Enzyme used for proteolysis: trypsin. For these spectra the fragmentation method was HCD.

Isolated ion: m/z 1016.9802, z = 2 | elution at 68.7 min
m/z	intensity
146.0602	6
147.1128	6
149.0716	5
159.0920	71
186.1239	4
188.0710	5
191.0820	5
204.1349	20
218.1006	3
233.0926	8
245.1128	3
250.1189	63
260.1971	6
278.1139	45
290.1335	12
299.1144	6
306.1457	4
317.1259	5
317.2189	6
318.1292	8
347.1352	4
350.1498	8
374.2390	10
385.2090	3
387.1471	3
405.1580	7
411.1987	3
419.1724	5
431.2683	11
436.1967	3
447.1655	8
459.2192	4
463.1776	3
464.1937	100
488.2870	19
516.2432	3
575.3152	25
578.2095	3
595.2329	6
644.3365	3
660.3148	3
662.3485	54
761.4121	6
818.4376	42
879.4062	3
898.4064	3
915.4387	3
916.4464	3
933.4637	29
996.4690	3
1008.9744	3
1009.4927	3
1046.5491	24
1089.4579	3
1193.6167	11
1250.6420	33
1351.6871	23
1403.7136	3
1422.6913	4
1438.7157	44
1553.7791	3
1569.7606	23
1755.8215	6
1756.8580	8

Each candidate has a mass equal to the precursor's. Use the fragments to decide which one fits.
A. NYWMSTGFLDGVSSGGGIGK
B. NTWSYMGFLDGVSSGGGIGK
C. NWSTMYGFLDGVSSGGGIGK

Option: A; peptide: NYWMSTGFLDGVSSGGGIGK. How many b and y ions does each candidate match? 19 for A, 14 for B and 14 for C.

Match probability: 99%
Assigned peaks: 147.11 y1 +K | 204.13 y2 +G | 317.22 y3 +I | 374.24 y4 +G | 488.29 y6 +GG | 575.32 y7 +S | 662.35 y8 +S | 761.41 y9 +V | 818.44 y10 +G | 933.46 y11 +D | 1046.55 y12 +L | 1193.62 y13 +F | 1250.64 y14 +G | 1351.69 y15 +T | 1438.72 y16 +S | 1569.76 y17 +M | 278.11 b2 +NY | 464.19 b3 +W | 595.23 b4 +M | 186.12 y2-H2O | 644.34 y8-H2O | 916.45 y11-NH3 | 447.17 b3-NH3 | 578.21 b4-NH3 | 250.12 a2 | 436.20 a3 | 290.13 int WM-CO | 306.15 int TGF | 318.13 int WM | 350.15 int YW | 385.21 int LDGV | 387.15 int WMS-H2O | 405.16 int WMS | 159.09 immonium W